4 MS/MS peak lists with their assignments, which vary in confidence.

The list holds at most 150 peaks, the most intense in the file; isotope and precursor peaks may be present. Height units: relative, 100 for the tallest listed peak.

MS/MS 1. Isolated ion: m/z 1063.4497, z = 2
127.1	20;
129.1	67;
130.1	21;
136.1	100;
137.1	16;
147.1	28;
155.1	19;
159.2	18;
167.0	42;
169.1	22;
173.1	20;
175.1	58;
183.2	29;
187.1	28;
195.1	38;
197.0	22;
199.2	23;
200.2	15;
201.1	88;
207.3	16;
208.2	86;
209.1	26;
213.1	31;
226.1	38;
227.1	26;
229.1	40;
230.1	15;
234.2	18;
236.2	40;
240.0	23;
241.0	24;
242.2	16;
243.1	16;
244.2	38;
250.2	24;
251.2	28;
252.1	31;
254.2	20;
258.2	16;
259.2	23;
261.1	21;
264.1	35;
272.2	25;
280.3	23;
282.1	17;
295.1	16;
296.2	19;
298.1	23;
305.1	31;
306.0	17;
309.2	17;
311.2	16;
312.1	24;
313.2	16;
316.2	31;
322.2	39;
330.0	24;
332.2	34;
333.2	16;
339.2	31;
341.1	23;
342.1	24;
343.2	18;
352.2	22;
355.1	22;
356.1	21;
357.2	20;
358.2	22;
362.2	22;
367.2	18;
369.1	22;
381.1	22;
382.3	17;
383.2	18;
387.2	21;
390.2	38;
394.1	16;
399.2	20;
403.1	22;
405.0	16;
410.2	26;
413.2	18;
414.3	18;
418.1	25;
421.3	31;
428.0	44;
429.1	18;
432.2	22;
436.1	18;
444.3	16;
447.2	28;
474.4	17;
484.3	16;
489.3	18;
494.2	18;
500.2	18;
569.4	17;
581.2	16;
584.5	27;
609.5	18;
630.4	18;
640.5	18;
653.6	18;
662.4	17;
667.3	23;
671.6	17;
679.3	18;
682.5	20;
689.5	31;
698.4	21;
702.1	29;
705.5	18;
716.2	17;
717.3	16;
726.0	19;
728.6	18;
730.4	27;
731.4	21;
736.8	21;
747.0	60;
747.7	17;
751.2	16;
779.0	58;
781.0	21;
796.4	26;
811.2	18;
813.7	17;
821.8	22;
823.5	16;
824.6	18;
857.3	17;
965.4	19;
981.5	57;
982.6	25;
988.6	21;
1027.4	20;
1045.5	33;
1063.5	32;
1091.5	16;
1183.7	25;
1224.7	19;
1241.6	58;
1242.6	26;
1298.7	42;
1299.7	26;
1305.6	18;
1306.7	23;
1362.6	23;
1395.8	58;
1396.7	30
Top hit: DLSSS[+79.9663]PPGPYGQEM[+15.9949]YVFR - fairly high, 85% / DLSS[+79.9663]SPPGPYGQEM[+15.9949]YVFR - very low, 10%
Molecular formula: C91H133N22O33PS; Calculated monoisotopic mass: 2124.8864 Da; Precursor error: -0.7 ppm
Peak annotations under the best match:
175.1 → y1 +R
322.2 → y2 +F
421.3 → y3 +V
584.5 → y4 +Y
731.4 → y5 +M[+15.9949]
988.6 → y7 +QE
1045.5 → y8 +G
1305.6 → y10 +PY
1362.6 → y11 +G
779.0 → y13^2 +PP
229.1 → b2 +DL
316.2 → b3 +S
667.3 → b6 +SS[+79.9663]P
1027.4 → y8-18
298.1 → b3-18
201.1 → a2
136.1 → imm. Y

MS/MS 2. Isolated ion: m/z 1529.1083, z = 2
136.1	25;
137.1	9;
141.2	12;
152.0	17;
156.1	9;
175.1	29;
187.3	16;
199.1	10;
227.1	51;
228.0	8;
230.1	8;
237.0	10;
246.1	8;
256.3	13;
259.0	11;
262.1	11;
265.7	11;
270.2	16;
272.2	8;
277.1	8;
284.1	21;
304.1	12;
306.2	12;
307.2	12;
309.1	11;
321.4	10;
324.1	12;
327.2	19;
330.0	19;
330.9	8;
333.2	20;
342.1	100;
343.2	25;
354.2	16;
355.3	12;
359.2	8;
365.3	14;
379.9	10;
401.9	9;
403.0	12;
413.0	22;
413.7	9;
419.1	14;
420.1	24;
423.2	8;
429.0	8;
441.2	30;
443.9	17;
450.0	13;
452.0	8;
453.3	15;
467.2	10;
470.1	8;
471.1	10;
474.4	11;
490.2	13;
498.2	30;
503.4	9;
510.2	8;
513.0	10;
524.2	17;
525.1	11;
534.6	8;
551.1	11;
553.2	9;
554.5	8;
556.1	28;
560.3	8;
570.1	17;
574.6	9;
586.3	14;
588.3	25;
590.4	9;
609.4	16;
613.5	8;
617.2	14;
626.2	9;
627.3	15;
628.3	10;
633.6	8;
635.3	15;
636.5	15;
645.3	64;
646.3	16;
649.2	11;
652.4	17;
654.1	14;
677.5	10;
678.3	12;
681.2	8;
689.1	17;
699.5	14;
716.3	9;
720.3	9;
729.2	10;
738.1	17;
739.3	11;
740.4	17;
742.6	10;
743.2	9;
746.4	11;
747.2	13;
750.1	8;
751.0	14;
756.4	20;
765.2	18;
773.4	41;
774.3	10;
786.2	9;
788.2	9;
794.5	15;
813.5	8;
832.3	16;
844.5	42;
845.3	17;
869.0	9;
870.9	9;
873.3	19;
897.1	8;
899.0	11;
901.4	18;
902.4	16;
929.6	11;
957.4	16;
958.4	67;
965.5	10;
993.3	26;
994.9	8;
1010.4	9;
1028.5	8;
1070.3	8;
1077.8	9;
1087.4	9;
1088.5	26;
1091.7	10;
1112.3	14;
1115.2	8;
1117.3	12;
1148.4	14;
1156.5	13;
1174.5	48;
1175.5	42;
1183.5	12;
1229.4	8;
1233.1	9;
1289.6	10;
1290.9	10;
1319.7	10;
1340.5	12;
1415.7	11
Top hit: no confident match

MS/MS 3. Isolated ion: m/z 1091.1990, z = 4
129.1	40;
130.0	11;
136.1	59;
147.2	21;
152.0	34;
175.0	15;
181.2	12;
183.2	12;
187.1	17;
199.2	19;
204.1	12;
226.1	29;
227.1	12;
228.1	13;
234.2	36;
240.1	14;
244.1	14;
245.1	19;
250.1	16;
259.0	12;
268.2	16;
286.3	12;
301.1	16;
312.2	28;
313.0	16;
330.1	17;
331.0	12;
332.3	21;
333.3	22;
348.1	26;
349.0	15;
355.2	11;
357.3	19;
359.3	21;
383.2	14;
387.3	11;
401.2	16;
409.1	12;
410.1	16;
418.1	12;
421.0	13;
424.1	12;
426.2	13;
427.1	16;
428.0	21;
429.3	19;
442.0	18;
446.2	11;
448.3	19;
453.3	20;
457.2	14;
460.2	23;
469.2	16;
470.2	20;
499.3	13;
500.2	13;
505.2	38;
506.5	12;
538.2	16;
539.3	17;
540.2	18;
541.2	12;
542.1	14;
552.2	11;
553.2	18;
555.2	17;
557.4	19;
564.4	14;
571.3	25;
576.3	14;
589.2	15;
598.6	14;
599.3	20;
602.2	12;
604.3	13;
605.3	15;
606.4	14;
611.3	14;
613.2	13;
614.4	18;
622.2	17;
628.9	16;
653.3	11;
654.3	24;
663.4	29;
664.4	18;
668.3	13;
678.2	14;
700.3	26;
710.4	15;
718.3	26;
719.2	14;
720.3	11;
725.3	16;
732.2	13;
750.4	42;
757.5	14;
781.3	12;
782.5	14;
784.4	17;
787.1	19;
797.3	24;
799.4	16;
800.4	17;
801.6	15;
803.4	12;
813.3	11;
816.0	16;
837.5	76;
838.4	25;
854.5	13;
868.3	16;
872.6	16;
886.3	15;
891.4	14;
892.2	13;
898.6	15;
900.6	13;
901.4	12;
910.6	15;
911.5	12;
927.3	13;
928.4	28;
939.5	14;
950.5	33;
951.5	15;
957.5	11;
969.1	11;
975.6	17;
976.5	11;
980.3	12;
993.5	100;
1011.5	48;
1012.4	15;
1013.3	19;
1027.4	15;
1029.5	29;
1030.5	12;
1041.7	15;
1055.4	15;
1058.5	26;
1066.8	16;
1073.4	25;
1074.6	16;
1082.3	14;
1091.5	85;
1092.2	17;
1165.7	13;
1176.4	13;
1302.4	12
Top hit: unassigned

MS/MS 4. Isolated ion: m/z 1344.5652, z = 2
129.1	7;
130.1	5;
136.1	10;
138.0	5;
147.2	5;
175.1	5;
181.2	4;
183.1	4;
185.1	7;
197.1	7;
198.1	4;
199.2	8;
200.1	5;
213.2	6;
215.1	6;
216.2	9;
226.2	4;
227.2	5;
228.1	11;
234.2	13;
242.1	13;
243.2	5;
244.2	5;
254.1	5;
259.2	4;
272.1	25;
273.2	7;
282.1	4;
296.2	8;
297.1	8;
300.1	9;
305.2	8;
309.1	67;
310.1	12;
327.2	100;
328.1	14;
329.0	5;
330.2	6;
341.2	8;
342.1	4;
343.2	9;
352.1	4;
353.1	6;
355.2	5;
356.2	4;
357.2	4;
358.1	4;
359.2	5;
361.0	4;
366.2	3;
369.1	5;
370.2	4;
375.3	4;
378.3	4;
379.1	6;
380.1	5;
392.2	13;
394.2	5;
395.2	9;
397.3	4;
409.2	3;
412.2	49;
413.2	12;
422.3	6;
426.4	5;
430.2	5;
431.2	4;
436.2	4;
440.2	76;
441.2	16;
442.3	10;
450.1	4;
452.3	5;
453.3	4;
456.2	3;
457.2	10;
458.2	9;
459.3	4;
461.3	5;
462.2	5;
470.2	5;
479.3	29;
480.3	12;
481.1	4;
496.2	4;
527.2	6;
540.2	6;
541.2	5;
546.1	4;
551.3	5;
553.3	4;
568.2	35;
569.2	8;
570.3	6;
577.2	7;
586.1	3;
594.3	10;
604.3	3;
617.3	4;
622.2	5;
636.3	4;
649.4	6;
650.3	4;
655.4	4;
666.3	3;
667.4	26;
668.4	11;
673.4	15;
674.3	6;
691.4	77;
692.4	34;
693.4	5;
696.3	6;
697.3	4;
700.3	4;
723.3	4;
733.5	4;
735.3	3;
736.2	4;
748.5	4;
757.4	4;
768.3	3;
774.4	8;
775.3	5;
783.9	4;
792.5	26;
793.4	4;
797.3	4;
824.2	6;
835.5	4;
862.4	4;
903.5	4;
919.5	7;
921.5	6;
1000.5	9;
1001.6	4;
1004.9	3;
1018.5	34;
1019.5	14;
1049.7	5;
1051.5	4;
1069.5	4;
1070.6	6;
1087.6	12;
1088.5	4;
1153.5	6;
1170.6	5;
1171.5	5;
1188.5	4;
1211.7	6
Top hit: [-17.0265]-QSQIQVFEDGADTTS[+79.9663]PETPDSSASK - fairly high, 85% / [-17.0265]-QSQIQVFEDGADTT[+79.9663]SPETPDSSASK - very low, 10%
Molecular formula: C108H167N28O50P; Calculated monoisotopic mass: 2687.1123 Da; Precursor error: +1.3 ppm
Peak annotations under the best match:
147.2 → y1 +K
234.2 → y2 +S
305.2 → y3 +A
392.2 → y4 +S
479.3 → y5 +S
594.3 → y6 +D
691.4 → y7 +P
792.5 → y8 +T
921.5 → y9 +E
1018.5 → y10 +P
199.2 → b2 +[-17.0265]-QS
327.2 → b3 +Q
440.2 → b4 +I
568.2 → b5 +Q
667.4 → b6 +V
216.2 → y2-18
461.3 → y5-18
462.2 → y5-17
673.4 → y7-18
774.4 → y8-18
903.5 → y9-18
1000.5 → y10-18
1188.5 → y12-98
181.2 → b2-18
309.1 → b3-18
422.3 → b4-18
551.3 → b5-17
649.4 → b6-18
797.3 → b7-17
412.2 → a4
1087.6 → y11-98 or a10
441.2 → b4 iso1
480.3 → y5 iso1
569.2 → b5 iso1
668.4 → b6 iso1
692.4 → y7 iso1
793.4 → y8 iso1
1019.5 → y10 iso1

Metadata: Origin (species): Mus musculus. The mass spectrometer used for acquisition was Orbitrap Fusion Lumos. Fragments were measured at unit resolution, so match them within 0.5 m/z.